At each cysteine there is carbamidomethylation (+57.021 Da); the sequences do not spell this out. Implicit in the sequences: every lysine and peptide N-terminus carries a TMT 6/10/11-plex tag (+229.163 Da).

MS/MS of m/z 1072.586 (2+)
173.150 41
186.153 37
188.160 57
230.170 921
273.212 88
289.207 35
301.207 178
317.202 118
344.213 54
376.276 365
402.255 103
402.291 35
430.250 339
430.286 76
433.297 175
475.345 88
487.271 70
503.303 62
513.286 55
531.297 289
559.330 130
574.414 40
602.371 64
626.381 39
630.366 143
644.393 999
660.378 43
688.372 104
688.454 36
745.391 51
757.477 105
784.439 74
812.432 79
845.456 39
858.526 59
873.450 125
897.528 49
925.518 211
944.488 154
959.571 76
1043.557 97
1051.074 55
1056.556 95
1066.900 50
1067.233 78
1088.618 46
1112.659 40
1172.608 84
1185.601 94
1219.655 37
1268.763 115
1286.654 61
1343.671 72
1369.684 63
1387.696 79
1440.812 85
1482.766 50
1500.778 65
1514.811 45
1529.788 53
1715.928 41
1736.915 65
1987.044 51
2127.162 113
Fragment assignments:
- 230.170: intact tag
- 273.212: a_1
- 301.207: b_1
- 376.276: y_1
- 402.255: a_2
- 430.250: b_2
- 433.297: y_2
- 503.303: a_3
- 513.286: b_3-H2O
- 531.297: b_3
- 602.371: a_4
- 626.381: y_4-H2O
- 630.366: b_4
- 644.393: y_4
- 757.477: y_5
- 784.439: a_6
- 812.432: b_6
- 858.526: y_6
- 897.528: a_7
- 925.518: b_7
- 959.571: y_7
- 1056.556: b_8
- 1088.618: y_8
- 1185.601: b_9
- 1219.655: y_9
- 1286.654: b_10
- 1369.684: b_11-H2O
- 1387.696: b_11
- 1482.766: b_12-H2O
- 1500.778: b_12
- 1514.811: y_12
Call: AETVE[-18.0106]ALMETTLPNGK - 85%
Explained intensity: 69%; Cleavages seen: 13 of 15; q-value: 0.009; Organism: Staphylococcus aureus

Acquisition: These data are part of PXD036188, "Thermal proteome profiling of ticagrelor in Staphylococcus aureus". The biological material was derived from Staphylococcus aureus. Sample details: tmt mix: ticagrelor doses and temperatures (2D thermal proteome profiling). Protease: trypsin. Tandem mass spectra were obtained on Q Exactive.